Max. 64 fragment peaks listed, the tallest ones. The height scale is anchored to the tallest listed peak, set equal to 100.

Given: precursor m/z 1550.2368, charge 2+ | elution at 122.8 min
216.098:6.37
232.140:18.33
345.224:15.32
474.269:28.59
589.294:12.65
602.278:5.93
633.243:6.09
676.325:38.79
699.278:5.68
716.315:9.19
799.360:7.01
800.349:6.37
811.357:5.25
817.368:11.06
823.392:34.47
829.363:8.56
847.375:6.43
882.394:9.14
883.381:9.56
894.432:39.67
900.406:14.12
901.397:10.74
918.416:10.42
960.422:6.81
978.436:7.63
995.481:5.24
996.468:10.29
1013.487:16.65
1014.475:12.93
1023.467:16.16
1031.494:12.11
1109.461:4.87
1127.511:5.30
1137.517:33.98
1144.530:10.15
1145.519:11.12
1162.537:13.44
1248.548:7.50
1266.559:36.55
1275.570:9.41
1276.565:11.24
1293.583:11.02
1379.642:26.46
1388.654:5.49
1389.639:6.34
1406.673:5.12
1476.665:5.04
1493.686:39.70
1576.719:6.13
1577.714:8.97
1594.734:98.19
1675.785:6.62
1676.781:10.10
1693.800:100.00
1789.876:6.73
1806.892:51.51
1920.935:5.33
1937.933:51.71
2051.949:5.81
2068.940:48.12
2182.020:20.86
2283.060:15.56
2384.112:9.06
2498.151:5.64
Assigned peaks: 232.140 y2, 345.224 y3, 474.269 y4, 589.294 y5, 676.325 y6, 823.392 y7, 894.432 y8, 1023.467 y9, 1137.517 y10, 1266.559 y11, 1379.642 y12, 1493.686 y13, 1594.734 y14, 1693.800 y15, 1806.892 y16, 1937.933 y17, 602.278 b6, 716.315 b7, 817.368 b8, 918.416 b9, 1031.494 b10, 1162.537 b11, 1293.583 b12, 1406.673 b13, 1248.548 y11-H2O, 1476.665 y13-NH3, 1576.719 y14-H2O, 1577.714 y14-NH3, 1675.785 y15-H2O, 1676.781 y15-NH3, 1789.876 y16-NH3, 2051.949 y18-NH3, 799.360 b8-H2O, 800.349 b8-NH3, 900.406 b9-H2O, 901.397 b9-NH3, 1013.487 b10-H2O, 1014.475 b10-NH3, 1144.530 b11-H2O, 1145.519 b11-NH3, 1275.570 b12-H2O, 1276.565 b12-NH3, 1388.654 b13-H2O, 1389.639 b13-NH3, 216.098 int SQ
First choice: AISDSQNTTLMMIVTNLENEAFSDELGR
Confidence: 0.99
Next best: nothing close
PTMs: none; Chemical formula: C129H211N35O49S2; Calculated monoisotopic mass: 3098.4536 Da; Precursor error: +1.7 ppm; Intensity explained: 82%; Bonds covered: 21 of 27; Protein match: Spore peptidoglycan hydrolase (BATR1942_18690, A0ABN3ZFU9); Residues: 152-179; Protein's organism: Bacillus atrophaeus; Neutral mass: 3098.459 Da; Order taken from the database: A1-Q6, G27-R28

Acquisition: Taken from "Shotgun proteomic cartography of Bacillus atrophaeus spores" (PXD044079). The sample comes from Bacillus atrophaeus ATCC 9372. Proteolytic enzyme: trypsin. The spectra were recorded on Q Exactive HF.